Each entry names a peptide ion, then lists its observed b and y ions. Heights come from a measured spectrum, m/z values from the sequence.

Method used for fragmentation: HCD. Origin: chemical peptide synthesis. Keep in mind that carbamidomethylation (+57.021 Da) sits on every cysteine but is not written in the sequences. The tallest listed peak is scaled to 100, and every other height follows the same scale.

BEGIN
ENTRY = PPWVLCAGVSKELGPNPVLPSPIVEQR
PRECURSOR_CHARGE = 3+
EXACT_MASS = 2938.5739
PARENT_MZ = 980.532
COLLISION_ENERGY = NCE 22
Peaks
175.119[1] [y1]  195.113[1] [b2]  303.178[1] [y2]  381.192[1] [b3]  432.220[1] [y3]  463.259[1] [y8 2+]
480.261[1] [b4]  519.801[1] [y9 2+]  531.289[1] [y4]  593.345[1] [b5]  617.861[1] [y11 2+]  662.840[1] [b12 2+]
719.382[1] [b13 2+]  723.409[1] [y13 2+]  741.425[1] [y6]  747.892[1] [b14 2+]  751.920[1] [y14 2+]  753.375[1] [b6]
796.419[1] [b15 2+]  808.462[1] [y15 2+]  824.412[1] [b7]  828.457[1] [y7]  853.440[2] [b16 2+]  872.983[1] [y16 2+]
881.434[1] [b8]  901.967[1] [b17 2+]  925.510[5] [y8]  937.031[1] [y17 2+]  951.501[2] [b18 2+]  980.547[100] [y18 2+]
1008.043[3] [b19 2+]  1030.081[1] [y19 2+]  1038.594[1] [y9]  1056.569[1] [b20 2+]  1058.592[1] [y20 2+]  1067.534[1] [b10]
1094.110[1] [y21 2+]  1100.085[1] [b21 2+]  1137.663[1] [y10]  1174.126[1] [y22 2+]  1195.629[1] [b11]  1205.154[1] [b23 2+]
1230.668[1] [y23 2+]  1234.715[1] [y11]  1254.688[1] [b24 2+]  1280.202[1] [y24 2+]  1319.209[1] [b25 2+]  1324.672[1] [b12]
1348.758[1] [y12]  1437.756[1] [b13]  1445.811[1] [y13]  1494.777[1] [b14]  1502.833[1] [y14]
END

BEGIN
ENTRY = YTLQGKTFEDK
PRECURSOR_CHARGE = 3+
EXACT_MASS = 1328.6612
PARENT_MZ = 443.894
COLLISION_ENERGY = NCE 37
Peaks
147.113[62] [y1]  262.140[100] [y2]  265.118[18] [b2]  391.182[29] [y3]  533.282[14] [y9 2+]  538.251[50] [y4]
563.282[7] [b5]  639.298[63] [y5]  767.393[6] [y6]  824.415[62] [y7]  952.473[19] [y8]
END

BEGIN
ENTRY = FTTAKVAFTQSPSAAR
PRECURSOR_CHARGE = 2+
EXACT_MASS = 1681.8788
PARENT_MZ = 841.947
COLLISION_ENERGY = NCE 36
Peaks
175.119[12] [y1]  249.123[12] [b2]  350.171[4] [b3]  421.208[5] [b4]  501.278[14] [y5]  549.303[3] [b5]
588.310[14] [y6]  631.846[3] [y12 2+]  648.372[16] [b6]  716.369[10] [y7]  719.409[9] [b7]  817.416[30] [y8]
964.485[51] [y9]  1035.522[100] [y10]  1134.590[79] [y11]  1262.685[24] [y12]
END

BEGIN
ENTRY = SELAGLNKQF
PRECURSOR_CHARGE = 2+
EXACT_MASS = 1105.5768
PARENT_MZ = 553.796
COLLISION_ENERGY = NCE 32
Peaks
166.086[15] [y1]  217.082[100] [b2]  294.145[6] [y2]  325.187[1] [y5 2+]  330.166[35] [b3]  389.216[1] [y7 2+]
401.203[5] [b4]  407.227[1] [b8 2+]  422.240[11] [y3]  445.758[1] [y8 2+]  458.225[3] [b5]  536.283[9] [y4]
571.309[2] [b6]  649.367[3] [y5]  685.352[1] [b7]  706.388[20] [y6]  777.425[19] [y7]  813.446[1] [b8]
890.509[8] [y8]  941.505[5] [b9]
END

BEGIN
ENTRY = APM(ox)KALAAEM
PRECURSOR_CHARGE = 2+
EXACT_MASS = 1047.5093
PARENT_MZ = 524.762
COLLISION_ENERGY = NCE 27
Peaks
150.058[78] [y1]  169.097[11] [b2]  279.101[21] [y2]  314.678[1] [b6 2+]  316.133[3] [b3]  350.138[11] [y3]
350.197[5] [b7 2+]  385.715[13] [b8 2+]  421.175[8] [y4]  440.717[3] [y8 2+]  444.228[9] [b4]  450.236[57] [b9 2+]
489.243[100] [y9 2+]  515.265[10] [b5]  534.259[3] [y5]  605.296[1] [y6]  628.349[27] [b6]  699.386[32] [b7]
733.391[9] [y7]  770.423[47] [b8]  880.427[15] [y8]  899.466[44] [b9]  977.479[3] [y9]
END

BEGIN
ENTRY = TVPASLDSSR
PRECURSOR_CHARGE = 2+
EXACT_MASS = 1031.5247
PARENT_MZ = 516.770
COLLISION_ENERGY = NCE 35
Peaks
175.119[31] [y1]  201.123[26] [b2]  262.151[4] [y2]  349.183[23] [y3]  416.712[100] [y8 2+]  464.210[14] [y4]
466.246[5] [y9 2+]  577.294[13] [y5]  664.326[53] [y6]  735.363[42] [y7]  832.416[73] [y8]
END

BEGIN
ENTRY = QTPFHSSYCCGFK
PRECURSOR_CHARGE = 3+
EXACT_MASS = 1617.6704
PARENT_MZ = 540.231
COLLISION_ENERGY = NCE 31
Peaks
147.113[100] [y1]  230.114[12] [b2]  294.181[13] [y2]  351.203[38] [y3]  511.233[49] [y4]  573.229[100] [y9 2+]
671.264[88] [y5]  695.289[76] [y11 2+]  834.327[14] [y6]  921.359[72] [y7]  1008.391[96] [y8]  1145.450[18] [y9]
END

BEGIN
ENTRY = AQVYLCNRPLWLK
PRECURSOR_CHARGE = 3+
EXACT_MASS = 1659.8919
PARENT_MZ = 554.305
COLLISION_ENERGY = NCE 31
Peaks
147.113[22] [y1]  200.103[65] [b2]  260.197[13] [y2]  299.171[7] [b3]  446.276[5] [y3]  462.235[1] [b4]
463.782[1] [y7 2+]  543.797[14] [y8 2+]  600.340[30] [y9 2+]  656.413[4] [y5]  681.871[76] [y10 2+]  731.405[100] [y11 2+]
795.435[2] [y12 2+]  812.514[1] [y6]  926.557[4] [y7]  1086.588[11] [y8]  1199.672[7] [y9]
END